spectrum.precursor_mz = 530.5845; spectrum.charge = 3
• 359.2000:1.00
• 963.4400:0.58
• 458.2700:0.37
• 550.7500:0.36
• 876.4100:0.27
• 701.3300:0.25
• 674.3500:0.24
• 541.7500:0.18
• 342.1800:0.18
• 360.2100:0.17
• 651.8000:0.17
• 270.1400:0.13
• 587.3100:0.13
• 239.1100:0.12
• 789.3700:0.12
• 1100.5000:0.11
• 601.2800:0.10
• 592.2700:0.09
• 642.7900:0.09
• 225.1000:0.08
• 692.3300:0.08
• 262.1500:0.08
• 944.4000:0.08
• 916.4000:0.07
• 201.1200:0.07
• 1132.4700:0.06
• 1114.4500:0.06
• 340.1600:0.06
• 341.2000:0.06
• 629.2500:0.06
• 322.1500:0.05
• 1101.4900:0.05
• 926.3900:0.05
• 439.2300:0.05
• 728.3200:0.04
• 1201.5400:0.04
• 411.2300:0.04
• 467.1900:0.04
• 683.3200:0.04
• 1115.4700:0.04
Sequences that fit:
1. STVTTHSSDSEVPSR (almost certain, 99%)
Theoretical neutral mass: 1588.7329 Da | Matched intensity: 84% | Neutral mass: 1588.732 Da | Specificity: one end was not made by the enzyme | Order taken from the database: S1-T2, S14-R15
Annotation: 262.1500 = y2+, 359.2000 = y3+, 458.2700 = y4+, 587.3100 = y5+, 674.3500 = y6+, 789.3700 = y7+, 876.4100 = y8+, 963.4400 = y9+, 1100.5000 = y10+, 550.7500 = y10++, 1201.5400 = y11+, 601.2800 = y11++, 651.8000 = y12++, 701.3300 = y13++, 916.4000 = b9+, 1132.4700 = b11+, 342.1800 = y3-NH3+, 541.7500 = y10-H2O++, 592.2700 = y11-H2O++, 642.7900 = y12-H2O++, 692.3300 = y13-H2O++, 270.1400 = b3-H2O+, 1114.4500 = b11-H2O+, 322.1500 = internal TTH-H2O, 340.1600 = internal TTH, 439.2300 = internal VTTH

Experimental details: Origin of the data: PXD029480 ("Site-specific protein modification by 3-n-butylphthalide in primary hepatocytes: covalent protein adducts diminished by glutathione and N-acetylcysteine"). Sample: Rattus norvegicus. Peptides were produced with trypsin as the protease. For these measurements the instrument was Q Exactive HF-X.